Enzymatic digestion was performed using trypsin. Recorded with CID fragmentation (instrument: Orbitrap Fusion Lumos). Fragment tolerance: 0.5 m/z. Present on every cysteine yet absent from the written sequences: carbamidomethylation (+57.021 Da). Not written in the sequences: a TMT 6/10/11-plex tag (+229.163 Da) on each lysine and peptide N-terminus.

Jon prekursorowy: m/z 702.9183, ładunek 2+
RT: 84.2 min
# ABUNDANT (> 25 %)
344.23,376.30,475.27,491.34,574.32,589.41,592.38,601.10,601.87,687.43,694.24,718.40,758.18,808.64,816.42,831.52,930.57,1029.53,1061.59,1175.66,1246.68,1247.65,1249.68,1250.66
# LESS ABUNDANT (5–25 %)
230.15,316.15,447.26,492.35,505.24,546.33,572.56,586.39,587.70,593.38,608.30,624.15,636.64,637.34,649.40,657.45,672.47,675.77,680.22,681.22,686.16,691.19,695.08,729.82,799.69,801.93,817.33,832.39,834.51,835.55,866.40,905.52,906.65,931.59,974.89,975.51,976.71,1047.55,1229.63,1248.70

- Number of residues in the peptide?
  Residues: 8.

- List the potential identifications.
  NMVLENVK (near certain, 99%)

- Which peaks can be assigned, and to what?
  376.30 (y1), 589.41 (y3), 718.40 (y4), 831.52 (y5), 930.57 (y6), 1061.59 (y7), 344.23 (b1), 574.32 (b3), 687.43 (b4), 816.42 (b5), 1029.53 (b7), 316.15 (a1), 447.26 (a2), 546.33 (a3), 475.27 (b2 or y2), 694.24 (prec-H2O++), 817.33 (b5 M+1), 832.39 (y5 M+1), 931.59 (y6 M+1)

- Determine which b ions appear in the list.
  b1, b3, b4, b5 and b7.

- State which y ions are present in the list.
  y1, y3, y4, y5, y6 and y7.